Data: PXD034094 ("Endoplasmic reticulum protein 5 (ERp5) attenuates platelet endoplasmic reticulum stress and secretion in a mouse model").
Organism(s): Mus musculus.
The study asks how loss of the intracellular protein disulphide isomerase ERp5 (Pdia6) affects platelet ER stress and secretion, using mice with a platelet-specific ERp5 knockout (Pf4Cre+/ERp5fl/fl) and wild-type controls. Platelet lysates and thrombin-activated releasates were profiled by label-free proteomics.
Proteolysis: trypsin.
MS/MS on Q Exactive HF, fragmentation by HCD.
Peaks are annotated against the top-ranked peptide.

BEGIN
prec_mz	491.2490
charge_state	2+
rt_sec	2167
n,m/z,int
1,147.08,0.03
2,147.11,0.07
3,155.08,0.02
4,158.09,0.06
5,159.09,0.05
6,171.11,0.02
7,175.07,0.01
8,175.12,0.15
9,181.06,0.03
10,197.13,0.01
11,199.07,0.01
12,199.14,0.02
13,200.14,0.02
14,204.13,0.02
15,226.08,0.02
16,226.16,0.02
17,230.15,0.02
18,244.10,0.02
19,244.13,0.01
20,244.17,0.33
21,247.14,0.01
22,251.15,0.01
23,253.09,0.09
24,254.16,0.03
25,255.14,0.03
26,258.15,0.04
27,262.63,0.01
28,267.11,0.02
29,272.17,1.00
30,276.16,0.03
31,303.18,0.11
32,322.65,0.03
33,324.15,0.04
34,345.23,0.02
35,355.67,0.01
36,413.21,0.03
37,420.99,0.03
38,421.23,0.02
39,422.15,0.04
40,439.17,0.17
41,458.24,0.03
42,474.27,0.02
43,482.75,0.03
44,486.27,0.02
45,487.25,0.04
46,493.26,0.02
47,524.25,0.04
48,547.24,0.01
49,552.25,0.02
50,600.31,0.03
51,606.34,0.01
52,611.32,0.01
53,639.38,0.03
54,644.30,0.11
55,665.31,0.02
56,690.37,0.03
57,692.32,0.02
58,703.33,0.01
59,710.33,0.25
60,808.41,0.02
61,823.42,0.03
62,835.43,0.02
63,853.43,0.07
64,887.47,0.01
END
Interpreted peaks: y1 (175.12), y2 (272.17), y4 (524.25), y4^2+ (262.63), y6 (823.42), b3 (458.24), b5 (710.33), b5^2+ (355.67), y1-NH3 (158.09), y2-NH3 (255.14), b5-H2O (692.32), a2 (244.17), int HD (253.09), int WHD (439.17), int LWHD (552.25), immonium W (159.09)
Call: (cam)-TLWHDPR
Probability: 70%
Not ruled out: anything else (30%)
Measured neutral mass: 980.483 Da